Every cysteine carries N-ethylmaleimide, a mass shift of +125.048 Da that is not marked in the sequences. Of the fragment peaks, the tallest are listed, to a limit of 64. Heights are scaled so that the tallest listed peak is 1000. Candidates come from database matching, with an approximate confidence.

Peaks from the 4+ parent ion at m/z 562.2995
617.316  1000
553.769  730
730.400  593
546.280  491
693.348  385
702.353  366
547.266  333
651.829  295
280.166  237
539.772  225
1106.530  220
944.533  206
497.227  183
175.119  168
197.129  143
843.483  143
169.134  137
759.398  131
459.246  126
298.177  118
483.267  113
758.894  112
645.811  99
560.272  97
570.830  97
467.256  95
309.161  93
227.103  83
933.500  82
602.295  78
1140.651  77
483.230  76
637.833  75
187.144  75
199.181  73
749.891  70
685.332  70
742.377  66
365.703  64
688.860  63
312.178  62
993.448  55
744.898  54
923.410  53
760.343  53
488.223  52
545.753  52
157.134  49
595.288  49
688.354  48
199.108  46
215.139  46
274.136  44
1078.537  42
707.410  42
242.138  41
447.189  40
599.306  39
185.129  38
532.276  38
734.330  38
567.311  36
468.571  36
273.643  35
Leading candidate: RKM(ox)DPEGYIPVTLIASFHR (99%)
Chemical formula: C101H160N28O28S; Calculated mass: 2245.1678 Da; Mass error: +0.5 ppm; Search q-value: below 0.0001; Neutral mass: 2245.169 Da
Explained peaks:
175.119: y1
312.178: y2
459.246: y3
546.280: y4
273.643: y4++
617.316: y5
309.161: y5++
730.400: y6
365.703: y6++
843.483: y7
944.533: y8
1140.651: y10
570.830: y10++
567.311: y15+++
547.266: b4
274.136: b4++
993.448: b8
497.227: b8++
1106.530: b9
553.769: b9++
602.295: b10++
651.829: b11++
702.353: b12++
468.571: b12+++
758.894: b13++
599.306: y5-H2O
483.267: b4-CH4SO
488.223: b8-H2O++
693.348: b12-H2O++
749.891: b13-H2O++
1078.537: a9
157.134: int(IA-CO)
169.134: int(PV-CO)
185.129: int(IA)
187.144: int(TL-CO)
197.129: int(PV)
199.108: int(PE-CO)
215.139: int(TL)
227.103: int(PE)
280.166: int(PVT-H2O)
298.177: int(PVT)
447.189: int(PEGY)
560.272: int(PEGYI)
759.398: b13++ isotope

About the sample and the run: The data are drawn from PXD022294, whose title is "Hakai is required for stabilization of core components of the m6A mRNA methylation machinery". The specimen is from Drosophila melanogaster. Experimental condition: strain: S2R+; material: cells; genotype: control knockdown (lacZ dsRNA). The digest was prepared with trypsin. Spectra were acquired by HCD fragmentation; the instrument was Q Exactive Plus.